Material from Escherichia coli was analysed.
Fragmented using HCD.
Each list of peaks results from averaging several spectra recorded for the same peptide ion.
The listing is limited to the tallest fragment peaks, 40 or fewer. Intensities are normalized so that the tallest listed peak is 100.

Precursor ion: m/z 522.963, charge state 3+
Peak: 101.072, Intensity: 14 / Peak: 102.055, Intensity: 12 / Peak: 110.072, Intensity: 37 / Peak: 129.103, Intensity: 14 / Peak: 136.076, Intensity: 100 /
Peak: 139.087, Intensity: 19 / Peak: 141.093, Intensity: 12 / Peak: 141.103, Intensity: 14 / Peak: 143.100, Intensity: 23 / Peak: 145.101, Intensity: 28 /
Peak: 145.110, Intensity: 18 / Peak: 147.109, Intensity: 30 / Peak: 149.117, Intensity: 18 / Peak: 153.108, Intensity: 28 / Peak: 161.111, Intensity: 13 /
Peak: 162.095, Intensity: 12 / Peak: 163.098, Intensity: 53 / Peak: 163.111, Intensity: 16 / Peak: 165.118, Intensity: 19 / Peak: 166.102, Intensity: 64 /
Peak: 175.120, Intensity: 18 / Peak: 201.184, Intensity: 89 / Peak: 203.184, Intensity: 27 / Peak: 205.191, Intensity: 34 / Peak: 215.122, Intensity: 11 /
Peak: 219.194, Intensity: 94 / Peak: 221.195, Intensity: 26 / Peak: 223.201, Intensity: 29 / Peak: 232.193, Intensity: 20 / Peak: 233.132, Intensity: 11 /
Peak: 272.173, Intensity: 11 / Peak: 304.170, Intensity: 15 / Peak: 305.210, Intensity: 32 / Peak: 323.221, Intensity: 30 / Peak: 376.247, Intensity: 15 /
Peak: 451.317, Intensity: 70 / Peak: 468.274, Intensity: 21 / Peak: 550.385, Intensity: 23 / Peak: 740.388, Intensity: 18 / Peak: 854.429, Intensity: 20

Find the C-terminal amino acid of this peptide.
The residue is lysine (K).

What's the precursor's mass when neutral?
1565.867 Da, calculated as (m/z − 1.00728) × 3.

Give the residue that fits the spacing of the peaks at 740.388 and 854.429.
The step is 114.041; asparagine (N) has residue mass 114.043 and matches it.

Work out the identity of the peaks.
y1 +K[+304.2054]	451.32
y2 +V	550.39
b1 +[+304.2054]-Y	468.27
b4 +SAN	740.39
b5 +N	854.43
imm. Y	136.08
cleaved tag	305.21

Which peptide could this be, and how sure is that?
[+304.2054]-YSANNYVK[+304.2054] 0.99

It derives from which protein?
Protein YrdA (yrdA, P0A9W9), residues 163 to 170.

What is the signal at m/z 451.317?
At m/z 451.317: y1, corresponding to the last residue (K), charge 1+.

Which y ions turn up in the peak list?
y1 and y2.